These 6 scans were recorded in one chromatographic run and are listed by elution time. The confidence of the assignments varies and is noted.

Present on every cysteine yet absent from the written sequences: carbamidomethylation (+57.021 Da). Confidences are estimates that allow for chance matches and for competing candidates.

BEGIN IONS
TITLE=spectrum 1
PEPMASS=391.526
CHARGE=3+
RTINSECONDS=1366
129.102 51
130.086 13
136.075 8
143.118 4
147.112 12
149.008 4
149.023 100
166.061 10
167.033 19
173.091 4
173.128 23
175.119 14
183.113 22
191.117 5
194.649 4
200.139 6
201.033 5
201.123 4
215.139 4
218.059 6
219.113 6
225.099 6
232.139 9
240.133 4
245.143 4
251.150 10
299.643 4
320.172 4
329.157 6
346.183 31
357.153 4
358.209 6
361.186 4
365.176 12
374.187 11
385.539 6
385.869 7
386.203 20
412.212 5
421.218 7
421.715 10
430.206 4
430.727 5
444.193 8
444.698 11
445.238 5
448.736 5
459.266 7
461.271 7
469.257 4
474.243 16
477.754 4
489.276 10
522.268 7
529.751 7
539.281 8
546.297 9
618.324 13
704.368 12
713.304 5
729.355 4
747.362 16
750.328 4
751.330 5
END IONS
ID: GCIHSASLNGR selected as M+1 99%
Modifications: only the fixed ones | Formula: C46H78N18O16S | Calculated monoisotopic mass: 1170.5564 Da | Order not shown by the fragments: G1-C2, S5-A6
Identified fragments:
175.119 → y1
218.059 → b2
232.139 → y2
329.157 → y3-17
346.183 → y3
357.153 → b7^2
412.212 → y8-18^2
421.218 → y8^2
459.266 → y4
477.754 → y9^2
546.297 → y5
704.368 → y7
713.304 → b7

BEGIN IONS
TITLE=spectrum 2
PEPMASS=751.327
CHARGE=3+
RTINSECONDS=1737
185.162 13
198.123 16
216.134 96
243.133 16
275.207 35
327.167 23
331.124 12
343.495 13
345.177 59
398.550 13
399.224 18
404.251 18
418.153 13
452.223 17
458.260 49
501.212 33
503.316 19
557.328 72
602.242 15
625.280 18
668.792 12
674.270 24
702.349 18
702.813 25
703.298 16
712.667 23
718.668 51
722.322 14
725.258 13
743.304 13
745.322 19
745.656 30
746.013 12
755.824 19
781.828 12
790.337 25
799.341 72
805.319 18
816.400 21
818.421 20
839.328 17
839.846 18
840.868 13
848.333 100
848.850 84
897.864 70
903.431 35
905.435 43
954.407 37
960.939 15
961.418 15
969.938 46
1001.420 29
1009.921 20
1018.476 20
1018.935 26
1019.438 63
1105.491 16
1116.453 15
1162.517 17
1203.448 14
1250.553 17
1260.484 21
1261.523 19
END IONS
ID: SKELVSSSSSGSDSDS(ph)EVEKK 80% or SKELVSSSSSGSDS(ph)DSEVEKK 15%
Identified fragments (best match):
198.123 → b2-18
216.134 → b2
243.133 → internal EL
275.207 → y2
327.167 → b3-18
345.177 → b3
404.251 → y3
452.223 → y8-98^2
458.260 → b4
501.212 → y8^2
503.316 → y4
557.328 → b5
602.242 → y10^2
625.280 → y12-98^2
668.792 → y13-98^2
674.270 → y12^2
718.668 → prec-98^3
722.322 → y20^3
745.322 → prec-18^3
745.656 → prec-17^3
755.824 → y15-98^2
799.341 → y16-98^2
816.400 → y7-98
818.421 → b8
839.328 → y16-18^2
848.333 → y16^2
897.864 → y17^2
903.431 → y8-98
954.407 → y18^2
969.938 → y19-98^2
1001.420 → y8
1009.921 → y19-18^2
1018.476 → y9-98
1018.935 → y19^2
1105.491 → y10-98
1116.453 → y9
1162.517 → y11-98
1260.484 → y11

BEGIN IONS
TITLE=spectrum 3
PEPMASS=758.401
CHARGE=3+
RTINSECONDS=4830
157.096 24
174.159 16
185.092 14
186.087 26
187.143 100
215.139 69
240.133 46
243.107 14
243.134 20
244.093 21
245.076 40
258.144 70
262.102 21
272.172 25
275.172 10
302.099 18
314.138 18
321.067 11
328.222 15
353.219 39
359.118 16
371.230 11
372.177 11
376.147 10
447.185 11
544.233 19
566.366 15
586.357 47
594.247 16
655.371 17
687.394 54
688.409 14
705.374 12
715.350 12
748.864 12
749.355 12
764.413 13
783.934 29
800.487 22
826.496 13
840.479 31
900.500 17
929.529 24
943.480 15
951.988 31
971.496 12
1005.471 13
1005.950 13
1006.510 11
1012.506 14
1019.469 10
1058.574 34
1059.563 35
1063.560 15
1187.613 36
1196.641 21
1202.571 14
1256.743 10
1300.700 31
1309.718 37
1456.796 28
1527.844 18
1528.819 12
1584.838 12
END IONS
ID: GVTIPYRPKPSSSPVIFAGGQD 90%
Modifications: none | Formula: C103H161N27O31 | Calculated monoisotopic mass: 2272.1852 Da | Order not shown by the fragments: G1-V2, P5-V15, Q21-D22
Identified fragments:
157.096 → b2
186.087 → internal AGG
240.133 → b3-18
243.107 → internal GGQ
244.093 → y2-18
245.076 → y2-17
258.144 → b3
262.102 → y2
302.099 → y3-17
353.219 → b4-18
359.118 → y4-17
371.230 → b4
376.147 → y4
447.185 → y5
594.247 → y6
783.934 → b15^2
840.479 → b16^2
943.480 → y18-17^2
951.988 → y18^2

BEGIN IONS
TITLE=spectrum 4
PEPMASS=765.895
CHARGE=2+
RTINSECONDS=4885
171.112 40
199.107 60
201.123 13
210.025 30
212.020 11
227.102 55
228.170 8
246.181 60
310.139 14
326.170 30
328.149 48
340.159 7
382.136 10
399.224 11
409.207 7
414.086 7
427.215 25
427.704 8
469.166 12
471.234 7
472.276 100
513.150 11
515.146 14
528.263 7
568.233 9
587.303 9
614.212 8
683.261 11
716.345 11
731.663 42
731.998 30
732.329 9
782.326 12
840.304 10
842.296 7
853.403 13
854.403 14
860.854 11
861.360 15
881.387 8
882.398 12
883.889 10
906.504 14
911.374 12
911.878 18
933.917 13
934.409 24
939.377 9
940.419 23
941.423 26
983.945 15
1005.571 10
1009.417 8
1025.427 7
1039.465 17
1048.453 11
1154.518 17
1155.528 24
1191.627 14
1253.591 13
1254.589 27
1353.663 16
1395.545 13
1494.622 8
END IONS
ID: GPNAGEVTQGFAAALK 45%
Identified fragments:
340.159 → b4
854.403 → b9
906.504 → y9
1005.571 → y10
1191.627 → y12
1253.591 → b14-18
1254.589 → b14-17

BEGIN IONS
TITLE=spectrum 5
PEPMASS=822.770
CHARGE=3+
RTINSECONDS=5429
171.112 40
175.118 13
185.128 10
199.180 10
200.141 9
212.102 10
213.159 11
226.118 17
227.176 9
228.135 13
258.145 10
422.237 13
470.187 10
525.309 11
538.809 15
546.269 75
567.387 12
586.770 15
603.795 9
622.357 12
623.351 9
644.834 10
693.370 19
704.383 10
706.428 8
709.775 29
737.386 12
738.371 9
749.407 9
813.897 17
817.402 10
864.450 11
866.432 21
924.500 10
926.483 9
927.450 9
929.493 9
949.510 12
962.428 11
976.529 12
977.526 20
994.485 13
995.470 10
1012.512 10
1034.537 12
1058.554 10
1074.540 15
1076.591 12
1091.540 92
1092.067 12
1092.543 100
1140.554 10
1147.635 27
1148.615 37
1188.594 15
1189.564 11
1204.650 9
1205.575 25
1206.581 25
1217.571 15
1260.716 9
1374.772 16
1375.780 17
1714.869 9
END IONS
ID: AVLDGPAKPNLALN(deam)PQEDSLFQK 85% or AVLDGPAKPNLALNPQEDSLFQK selected as M+1 10%
Modifications: deamidation on N14 | Formula: C110H176N28O36 | Calculated monoisotopic mass: 2465.2802 Da | Order not shown by the fragments: A1-V2, G5-K8, P9-L11, S19-L20, F21-K23
Identified fragments (best match):
171.112 → b2
185.128 → internal LA
200.141 → internal AK
212.102 → internal PN
213.159 → internal VL
226.118 → internal PQ
228.135 → internal NL
258.145 → y2-17
422.237 → y3
470.187 → internal N(deam)PQE
538.809 → b11^2
546.269 → y9^2
603.795 → y10^2
622.357 → y5
737.386 → y6
866.432 → y7
994.485 → y8
1034.537 → y19^2
1076.591 → b11
1091.540 → y9
1092.067 → y20^2
1092.543 → y9 M+1
1147.635 → b12
1148.615 → y21^2
1206.581 → y10
1260.716 → b13
1375.780 → b14
1714.869 → y15

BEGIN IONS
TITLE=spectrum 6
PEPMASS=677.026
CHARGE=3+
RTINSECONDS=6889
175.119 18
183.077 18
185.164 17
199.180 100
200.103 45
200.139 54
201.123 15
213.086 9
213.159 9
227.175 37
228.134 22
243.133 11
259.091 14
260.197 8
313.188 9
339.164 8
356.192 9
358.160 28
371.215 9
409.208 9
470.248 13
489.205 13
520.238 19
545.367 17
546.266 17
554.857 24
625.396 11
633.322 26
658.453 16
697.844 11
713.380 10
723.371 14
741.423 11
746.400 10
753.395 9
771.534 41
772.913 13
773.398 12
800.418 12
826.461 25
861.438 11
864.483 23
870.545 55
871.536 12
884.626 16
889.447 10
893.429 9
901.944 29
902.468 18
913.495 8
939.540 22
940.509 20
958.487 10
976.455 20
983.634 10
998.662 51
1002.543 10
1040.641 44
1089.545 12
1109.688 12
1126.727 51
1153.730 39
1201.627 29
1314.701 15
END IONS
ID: LIEEVMIGEDKLIHFSGV 90%
Modifications: none | Formula: C92H149N21O28S | Calculated monoisotopic mass: 2028.0602 Da | Order not shown by the fragments: G8-I13, F15-V18
Identified fragments:
199.180 → a2
227.175 → b2
358.160 → internal EEV
409.208 → y4
546.266 → y5
723.371 → y13^2
772.913 → y14^2
893.429 → y16-17^2
901.944 → y16^2
958.487 → y17^2
1201.627 → y11
1314.701 → y12

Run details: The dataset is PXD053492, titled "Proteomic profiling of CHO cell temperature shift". Taxonomy: Cricetulus griseus. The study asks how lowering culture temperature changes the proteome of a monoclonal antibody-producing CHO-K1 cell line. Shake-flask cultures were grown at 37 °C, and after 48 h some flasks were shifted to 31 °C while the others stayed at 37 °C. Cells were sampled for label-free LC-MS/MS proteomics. Recorded for this sample: strain: CHO-K1 (monoclonal antibody producing); material: cells; medium: SFM-II; treatment: temperature shift to 31 °C. The digesting enzyme was trypsin. The measurements used Orbitrap Eclipse as the mass spectrometer and HCD for fragmentation.